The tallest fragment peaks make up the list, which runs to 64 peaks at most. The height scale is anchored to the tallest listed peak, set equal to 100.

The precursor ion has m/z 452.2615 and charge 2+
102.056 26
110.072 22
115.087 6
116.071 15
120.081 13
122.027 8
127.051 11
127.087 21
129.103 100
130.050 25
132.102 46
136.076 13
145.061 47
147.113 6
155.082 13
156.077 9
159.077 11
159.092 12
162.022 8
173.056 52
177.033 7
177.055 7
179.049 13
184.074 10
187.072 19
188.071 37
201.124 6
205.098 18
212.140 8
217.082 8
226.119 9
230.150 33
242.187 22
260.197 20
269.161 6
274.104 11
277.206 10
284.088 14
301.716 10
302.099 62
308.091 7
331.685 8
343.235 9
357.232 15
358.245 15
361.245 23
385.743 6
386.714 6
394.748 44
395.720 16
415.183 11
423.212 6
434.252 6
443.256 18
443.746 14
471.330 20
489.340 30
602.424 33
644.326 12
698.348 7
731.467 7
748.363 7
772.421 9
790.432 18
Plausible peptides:
1) DGELKTKL	99%
Elemental formula: C39H70N10O14; Theoretical neutral mass: 902.5073 Da; Share of listed intensity explained: 57%; Bond coverage: 7 of 7; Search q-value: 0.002; Residues whose order the peaks leave open: none
Peak identities:
imm E 102.056
y1 132.102
a2 145.061
int(GE-CO) 159.077
b2 173.056
int(GE) 187.072
int(KT-H2O) 212.140
int(KT) 230.150
y2-H2O 242.187
y2 260.197
a3 274.104
b3-H2O 284.088
y5 2+ 301.716
b3 302.099
y3-H2O 343.235
y6-H2O 2+ 357.232
int(KTK) 358.245
y3 361.245
y7-H2O 2+ 385.743
b7 2+ 386.714
y7 2+ 394.748
b4 415.183
prec-H2O 2+ 443.256
prec-NH3 2+ 443.746
y4-H2O 471.330
y4 489.340
y5 602.424
b6 644.326
y6 731.467
b7 772.421

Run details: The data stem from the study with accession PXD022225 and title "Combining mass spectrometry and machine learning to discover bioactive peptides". Derived from Mus musculus. Heat-stabilized tissue extracted with 0.5% acetic acid or 6 M urea, 10 kDa MWCO filtration, C8 StageTips, no reduction/alkylation; nano-LC C18 160 min gradient on Q Exactive/QE HF, top6 HCD DDA. Sample conditions: material: liver; strain: C57BL/KS; genotype: Lepr db/+; health: lean control; time: age 15 weeks. The analysis was done without digesting the sample with a protease. Acquired with HCD fragmentation.